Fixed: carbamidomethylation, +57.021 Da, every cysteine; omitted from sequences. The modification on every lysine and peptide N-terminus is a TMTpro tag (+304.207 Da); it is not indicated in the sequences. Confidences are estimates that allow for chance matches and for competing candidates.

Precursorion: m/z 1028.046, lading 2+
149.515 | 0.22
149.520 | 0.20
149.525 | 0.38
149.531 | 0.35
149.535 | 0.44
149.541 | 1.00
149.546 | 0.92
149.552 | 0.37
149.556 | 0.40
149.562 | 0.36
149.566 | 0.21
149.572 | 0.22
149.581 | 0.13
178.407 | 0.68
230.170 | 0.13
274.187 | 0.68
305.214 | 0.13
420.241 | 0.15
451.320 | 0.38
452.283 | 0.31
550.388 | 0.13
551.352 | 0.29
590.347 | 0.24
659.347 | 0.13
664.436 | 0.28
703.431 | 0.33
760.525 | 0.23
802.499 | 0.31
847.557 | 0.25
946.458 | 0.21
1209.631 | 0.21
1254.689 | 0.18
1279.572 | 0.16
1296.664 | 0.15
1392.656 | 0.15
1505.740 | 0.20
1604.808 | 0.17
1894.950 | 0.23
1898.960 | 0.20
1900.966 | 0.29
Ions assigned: 274.187 = y2 +VR, 659.347 = y6, 946.458 = y9 +TGE, 452.283 = b1 +F, 551.352 = b2 +V, 664.436 = b3 +L, 305.214 = intact tag
Candidates:
1) FVLINW(+31.99)TGEGVNDVR (tentative)
Measured neutral mass: 2054.077 Da

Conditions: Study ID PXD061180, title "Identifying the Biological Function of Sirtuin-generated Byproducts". The sample is from Homo sapiens. Experimental condition: strain: HCT116; material: cell lysate; extract: soluble fraction after 48-58 °C heat gradient; multiplexed treatments: water control, O-acetyl-ADP-ribose, ADP-ribose, nicotinamide, NAD, AMP (1 mM each). The digest was prepared with trypsin. The instrument was Orbitrap Fusion Lumos, and the fragmentation method was HCD.